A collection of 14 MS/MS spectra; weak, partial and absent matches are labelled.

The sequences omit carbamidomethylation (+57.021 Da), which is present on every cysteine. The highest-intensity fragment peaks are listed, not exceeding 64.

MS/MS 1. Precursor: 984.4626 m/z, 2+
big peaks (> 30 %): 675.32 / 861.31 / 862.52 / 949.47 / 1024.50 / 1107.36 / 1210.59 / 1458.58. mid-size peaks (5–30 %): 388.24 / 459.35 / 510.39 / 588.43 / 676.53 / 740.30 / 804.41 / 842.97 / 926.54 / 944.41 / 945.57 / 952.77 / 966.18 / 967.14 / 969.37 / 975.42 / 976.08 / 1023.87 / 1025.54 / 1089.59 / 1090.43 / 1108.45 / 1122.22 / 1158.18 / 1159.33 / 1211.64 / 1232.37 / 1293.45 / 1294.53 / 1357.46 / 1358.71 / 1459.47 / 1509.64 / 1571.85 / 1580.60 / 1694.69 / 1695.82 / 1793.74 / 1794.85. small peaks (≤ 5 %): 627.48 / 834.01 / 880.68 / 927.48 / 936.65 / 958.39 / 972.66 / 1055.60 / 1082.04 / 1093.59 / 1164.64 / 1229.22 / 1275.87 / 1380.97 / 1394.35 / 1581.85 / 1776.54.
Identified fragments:
- 388.24: y3
- 459.35: y4
- 588.43: y5
- 675.32: y6
- 804.41: y7
- 861.31: y8
- 1210.59: y10
- 1357.46: y11
- 1458.58: y12
- 1571.85: y13
- 842.97: y14^2
- 510.39: b5
- 1107.36: b9
- 1164.64: b10
- 1293.45: b11
- 1509.64: b13
- 1580.60: b14
- 1694.69: b15
- 1793.74: b16
- 834.01: y14-H2O^2
- 740.30: b7-H2O
- 1089.59: b9-H2O
- 975.42: parent-H2O^2
- 1090.43: b9-H2O M+1
- 1108.45: b9 M+1
- 1211.64: y10 M+1
- 1294.53: b11 M+1
- 1459.47: y12 M+1
- 1695.82: b15 M+1
- 1794.85: b16 M+1
Ranked matches:
1. GPELLTM[Oxidation]W[Oxidation]FGESEANVR (secure, 99%)
Modified residues: oxidation on M7 and oxidation on W8; Precursor error: +0.6 ppm; Share of listed intensity explained: 62%; Cleavages seen: 13 of 16

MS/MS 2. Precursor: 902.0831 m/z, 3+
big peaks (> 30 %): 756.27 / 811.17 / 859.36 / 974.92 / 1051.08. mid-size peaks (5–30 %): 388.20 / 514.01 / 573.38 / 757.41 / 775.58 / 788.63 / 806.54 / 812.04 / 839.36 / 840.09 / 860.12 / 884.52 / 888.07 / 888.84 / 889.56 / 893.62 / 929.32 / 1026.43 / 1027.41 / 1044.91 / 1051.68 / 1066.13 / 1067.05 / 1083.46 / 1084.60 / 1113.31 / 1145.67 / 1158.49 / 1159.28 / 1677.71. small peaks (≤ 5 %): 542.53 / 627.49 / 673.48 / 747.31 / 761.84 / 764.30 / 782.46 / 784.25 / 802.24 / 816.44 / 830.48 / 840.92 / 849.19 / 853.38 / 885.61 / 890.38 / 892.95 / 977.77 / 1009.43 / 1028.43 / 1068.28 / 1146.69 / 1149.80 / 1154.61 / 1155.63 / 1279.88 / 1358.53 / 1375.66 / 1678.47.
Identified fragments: -
Ranked matches: unknown

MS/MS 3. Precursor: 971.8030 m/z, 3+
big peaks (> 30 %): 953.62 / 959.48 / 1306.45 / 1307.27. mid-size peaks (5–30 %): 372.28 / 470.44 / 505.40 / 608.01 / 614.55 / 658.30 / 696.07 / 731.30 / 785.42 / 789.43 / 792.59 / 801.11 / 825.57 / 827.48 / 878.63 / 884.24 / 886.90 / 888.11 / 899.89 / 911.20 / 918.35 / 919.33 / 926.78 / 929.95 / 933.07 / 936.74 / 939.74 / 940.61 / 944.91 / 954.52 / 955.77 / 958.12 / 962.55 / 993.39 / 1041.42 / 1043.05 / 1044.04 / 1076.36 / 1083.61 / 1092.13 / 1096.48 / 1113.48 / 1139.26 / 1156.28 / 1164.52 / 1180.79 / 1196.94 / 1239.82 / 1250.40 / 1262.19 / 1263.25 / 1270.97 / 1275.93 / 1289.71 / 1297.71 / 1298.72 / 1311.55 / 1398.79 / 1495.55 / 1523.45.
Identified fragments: -
Ranked matches: no peptide assigned

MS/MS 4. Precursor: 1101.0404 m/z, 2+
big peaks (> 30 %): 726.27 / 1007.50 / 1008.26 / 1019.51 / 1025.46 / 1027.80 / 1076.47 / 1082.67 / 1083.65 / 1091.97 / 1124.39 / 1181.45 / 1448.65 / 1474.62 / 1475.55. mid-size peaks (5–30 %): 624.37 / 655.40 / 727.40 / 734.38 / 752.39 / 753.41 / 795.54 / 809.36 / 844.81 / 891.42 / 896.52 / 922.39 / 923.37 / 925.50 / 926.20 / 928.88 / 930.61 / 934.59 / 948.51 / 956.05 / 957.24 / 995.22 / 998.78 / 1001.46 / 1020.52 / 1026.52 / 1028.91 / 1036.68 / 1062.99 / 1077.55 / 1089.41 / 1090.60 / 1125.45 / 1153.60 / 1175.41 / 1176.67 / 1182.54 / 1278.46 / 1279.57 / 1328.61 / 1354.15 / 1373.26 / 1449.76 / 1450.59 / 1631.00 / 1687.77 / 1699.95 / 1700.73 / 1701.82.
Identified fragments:
- 655.40: y7
- 752.39: y8
- 809.36: y9
- 922.39: y10
- 1019.51: y11
- 1076.47: y12
- 1175.41: y13
- 1474.62: y16
- 1687.77: y18
- 928.88: y20^2
- 1007.50: y22^2
- 726.27: b8
- 1025.46: b11
- 1124.39: b12
- 1181.45: b13
- 1278.46: b14
- 1448.65: b16
- 934.59: b21^2
- 734.38: y8-H2O
- 1001.46: y11-H2O
- 1062.99: y23-H2O^2
- 727.40: b8 M+1
- 753.41: y8 M+1
- 923.37: y10 M+1
- 1020.52: y11 M+1
- 1026.52: b11 M+1
- 1077.55: y12 M+1
- 1125.45: b12 M+1
- 1182.54: b13 M+1
- 1449.76: b16 M+1
- 1475.55: y16 M+1
Ranked matches:
1. GETGPAGRP[Oxidation]GEVGPP[Oxidation]GPPGPAGEK via the M+1 peak (probable, 95%)
Modified residues: oxidation on P9 and oxidation on P15; Share of listed intensity explained: 55%; Cleavages seen: 12 of 23

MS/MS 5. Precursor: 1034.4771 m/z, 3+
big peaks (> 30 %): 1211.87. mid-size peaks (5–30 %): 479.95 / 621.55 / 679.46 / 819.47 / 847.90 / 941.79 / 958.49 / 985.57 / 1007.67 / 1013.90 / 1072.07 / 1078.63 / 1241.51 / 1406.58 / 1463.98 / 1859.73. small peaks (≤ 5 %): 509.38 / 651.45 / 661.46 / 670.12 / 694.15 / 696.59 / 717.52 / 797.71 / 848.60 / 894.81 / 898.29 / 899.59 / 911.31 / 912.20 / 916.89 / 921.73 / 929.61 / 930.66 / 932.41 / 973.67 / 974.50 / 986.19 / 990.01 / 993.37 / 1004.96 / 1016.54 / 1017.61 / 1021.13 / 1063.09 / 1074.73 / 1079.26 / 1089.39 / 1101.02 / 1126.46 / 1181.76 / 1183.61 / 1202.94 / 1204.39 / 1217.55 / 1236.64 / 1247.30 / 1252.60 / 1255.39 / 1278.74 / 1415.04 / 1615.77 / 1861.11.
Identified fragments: -
Ranked matches: unidentified

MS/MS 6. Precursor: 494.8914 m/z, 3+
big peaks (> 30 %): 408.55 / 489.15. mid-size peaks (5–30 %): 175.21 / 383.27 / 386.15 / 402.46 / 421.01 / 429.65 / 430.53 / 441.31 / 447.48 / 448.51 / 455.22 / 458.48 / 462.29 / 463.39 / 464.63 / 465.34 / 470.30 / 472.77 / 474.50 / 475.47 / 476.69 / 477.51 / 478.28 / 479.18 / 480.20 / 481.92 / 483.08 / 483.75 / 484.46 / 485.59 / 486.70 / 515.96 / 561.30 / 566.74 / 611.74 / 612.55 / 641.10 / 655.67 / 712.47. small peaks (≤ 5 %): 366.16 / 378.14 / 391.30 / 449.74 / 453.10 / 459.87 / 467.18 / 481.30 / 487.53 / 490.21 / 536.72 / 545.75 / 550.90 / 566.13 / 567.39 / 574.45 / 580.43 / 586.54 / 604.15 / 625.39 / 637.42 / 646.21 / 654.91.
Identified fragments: -
Ranked matches: none found

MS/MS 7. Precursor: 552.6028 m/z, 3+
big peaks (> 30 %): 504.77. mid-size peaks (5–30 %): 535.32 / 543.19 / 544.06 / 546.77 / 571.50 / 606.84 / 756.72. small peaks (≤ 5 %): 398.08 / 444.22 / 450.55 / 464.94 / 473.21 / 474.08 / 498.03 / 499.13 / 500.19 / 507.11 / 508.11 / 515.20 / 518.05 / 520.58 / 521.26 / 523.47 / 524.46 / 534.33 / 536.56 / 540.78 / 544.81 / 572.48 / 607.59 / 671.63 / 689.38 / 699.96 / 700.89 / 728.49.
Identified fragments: -
Ranked matches: none found

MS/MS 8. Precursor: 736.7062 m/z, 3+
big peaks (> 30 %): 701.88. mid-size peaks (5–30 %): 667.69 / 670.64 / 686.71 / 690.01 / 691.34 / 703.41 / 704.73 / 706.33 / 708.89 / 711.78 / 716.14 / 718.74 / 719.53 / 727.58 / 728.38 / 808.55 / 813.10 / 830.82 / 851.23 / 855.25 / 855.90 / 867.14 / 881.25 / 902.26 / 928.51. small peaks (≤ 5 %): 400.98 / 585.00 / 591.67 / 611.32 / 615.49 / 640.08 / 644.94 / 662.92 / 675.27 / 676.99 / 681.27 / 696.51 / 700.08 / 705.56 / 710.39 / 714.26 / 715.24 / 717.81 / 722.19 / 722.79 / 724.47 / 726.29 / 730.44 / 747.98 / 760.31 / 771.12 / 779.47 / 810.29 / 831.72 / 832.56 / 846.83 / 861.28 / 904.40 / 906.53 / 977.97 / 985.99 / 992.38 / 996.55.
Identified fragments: -
Ranked matches: not identified

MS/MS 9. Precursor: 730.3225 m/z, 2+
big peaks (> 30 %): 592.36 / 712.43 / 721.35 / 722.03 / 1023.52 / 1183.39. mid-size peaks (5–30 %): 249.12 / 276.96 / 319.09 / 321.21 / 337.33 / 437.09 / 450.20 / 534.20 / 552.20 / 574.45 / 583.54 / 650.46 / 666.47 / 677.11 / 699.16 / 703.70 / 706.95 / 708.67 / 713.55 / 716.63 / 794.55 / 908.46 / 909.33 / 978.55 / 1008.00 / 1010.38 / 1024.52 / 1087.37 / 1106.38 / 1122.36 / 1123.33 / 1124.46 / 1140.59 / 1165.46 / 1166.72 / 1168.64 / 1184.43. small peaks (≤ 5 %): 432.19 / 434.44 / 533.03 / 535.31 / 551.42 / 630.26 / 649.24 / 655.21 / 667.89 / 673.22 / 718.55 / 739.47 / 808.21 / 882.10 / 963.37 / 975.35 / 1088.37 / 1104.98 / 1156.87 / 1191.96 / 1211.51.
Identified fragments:
- 450.20: y4
- 1023.52: y9
- 1183.39: y10
- 592.36: y10^2
- 276.96: b2
- 437.09: b3
- 808.21: b6
- 1010.38: b8
- 1123.33: b9
- 319.09: y3-H2O
- 432.19: y4-H2O
- 1165.46: y10-H2O
- 1106.38: b9-NH3
- 249.12: a2
- 721.35: parent-H2O^2
- 722.03: parent-NH3^2
- 1024.52: y9 M+1
- 1124.46: b9 M+1
- 1184.43: y10 M+1
Ranked matches:
1. YICENQDSISSK[Oxidation] (secure, 98%)
Modified residues: oxidation on K12; Precursor error: +0.5 ppm; Share of listed intensity explained: 53%; Cleavages seen: 5 of 11

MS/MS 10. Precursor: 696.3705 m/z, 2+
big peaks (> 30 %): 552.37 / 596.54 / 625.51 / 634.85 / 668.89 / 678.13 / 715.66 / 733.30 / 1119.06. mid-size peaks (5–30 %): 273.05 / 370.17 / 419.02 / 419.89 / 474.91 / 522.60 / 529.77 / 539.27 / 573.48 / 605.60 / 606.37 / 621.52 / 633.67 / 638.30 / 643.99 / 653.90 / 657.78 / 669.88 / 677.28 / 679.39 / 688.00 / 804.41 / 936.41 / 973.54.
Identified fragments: -
Ranked matches: unidentified

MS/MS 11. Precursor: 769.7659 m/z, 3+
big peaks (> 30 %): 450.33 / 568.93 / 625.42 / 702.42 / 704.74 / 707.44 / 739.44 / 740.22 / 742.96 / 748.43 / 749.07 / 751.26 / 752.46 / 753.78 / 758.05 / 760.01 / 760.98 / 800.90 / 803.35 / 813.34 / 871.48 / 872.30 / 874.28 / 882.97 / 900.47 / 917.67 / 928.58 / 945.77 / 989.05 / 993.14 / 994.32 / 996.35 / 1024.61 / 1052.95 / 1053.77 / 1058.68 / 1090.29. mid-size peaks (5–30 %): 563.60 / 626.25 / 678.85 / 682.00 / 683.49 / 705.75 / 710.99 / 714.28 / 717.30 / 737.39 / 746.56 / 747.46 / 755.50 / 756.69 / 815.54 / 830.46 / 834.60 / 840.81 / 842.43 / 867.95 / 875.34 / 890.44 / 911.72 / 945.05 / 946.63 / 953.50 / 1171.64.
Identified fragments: -
Ranked matches: unknown

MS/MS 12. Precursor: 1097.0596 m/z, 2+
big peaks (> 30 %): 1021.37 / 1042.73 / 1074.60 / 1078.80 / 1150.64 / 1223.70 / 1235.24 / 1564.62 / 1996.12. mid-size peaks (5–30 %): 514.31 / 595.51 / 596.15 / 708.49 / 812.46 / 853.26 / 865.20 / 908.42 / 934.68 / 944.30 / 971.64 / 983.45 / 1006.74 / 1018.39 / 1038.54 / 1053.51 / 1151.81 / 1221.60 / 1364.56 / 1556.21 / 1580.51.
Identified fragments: -
Ranked matches: unknown

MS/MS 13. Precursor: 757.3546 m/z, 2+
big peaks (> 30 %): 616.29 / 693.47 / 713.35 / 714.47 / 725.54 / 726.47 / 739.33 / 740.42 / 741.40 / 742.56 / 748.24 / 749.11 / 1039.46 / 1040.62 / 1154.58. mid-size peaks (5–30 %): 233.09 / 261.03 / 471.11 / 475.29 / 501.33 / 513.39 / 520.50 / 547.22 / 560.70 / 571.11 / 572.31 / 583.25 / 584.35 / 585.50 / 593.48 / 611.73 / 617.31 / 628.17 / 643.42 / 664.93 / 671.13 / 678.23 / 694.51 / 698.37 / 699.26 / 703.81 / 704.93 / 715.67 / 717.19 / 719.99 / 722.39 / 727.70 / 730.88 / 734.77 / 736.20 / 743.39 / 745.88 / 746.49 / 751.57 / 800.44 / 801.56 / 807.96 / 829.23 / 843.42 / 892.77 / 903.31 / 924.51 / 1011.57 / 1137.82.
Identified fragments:
- 617.31: y5
- 714.47: y6
- 843.42: y7
- 1039.46: y9
- 520.50: y9^2
- 1154.58: y10
- 261.03: b2
- 475.29: b4
- 572.31: b5
- 800.44: b7
- 924.51: y8-H2O
- 233.09: a2
- 643.42: a6
- 748.24: parent-H2O^2
- 715.67: y6 M+1
- 801.56: b7 M+1
- 1040.62: y9 M+1
Ranked matches:
1. M[Oxidation]IVDPVEPHGEM[Oxidation]K (probable, 85%)
2. M[Oxidation]IVDPVEP[Oxidation]HGEMK (outside chance, 10%)
Modified residues: oxidation on M1 and oxidation on M12; Precursor error: -0.4 ppm; Share of listed intensity explained: 33%; Cleavages seen: 7 of 12

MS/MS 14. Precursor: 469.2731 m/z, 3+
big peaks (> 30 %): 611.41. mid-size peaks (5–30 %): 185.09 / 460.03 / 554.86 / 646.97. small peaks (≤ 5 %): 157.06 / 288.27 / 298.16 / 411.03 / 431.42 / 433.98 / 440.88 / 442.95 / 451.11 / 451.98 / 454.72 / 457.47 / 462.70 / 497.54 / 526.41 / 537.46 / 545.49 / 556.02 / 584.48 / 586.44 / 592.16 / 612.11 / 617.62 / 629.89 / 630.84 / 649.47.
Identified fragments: -
Ranked matches: no peptide assigned

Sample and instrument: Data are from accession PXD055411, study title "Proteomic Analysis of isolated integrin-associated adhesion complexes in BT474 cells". Species sampled: Homo sapiens. Source instrument: LTQ FT. MS2 resolution: low (0.5 m/z tolerance).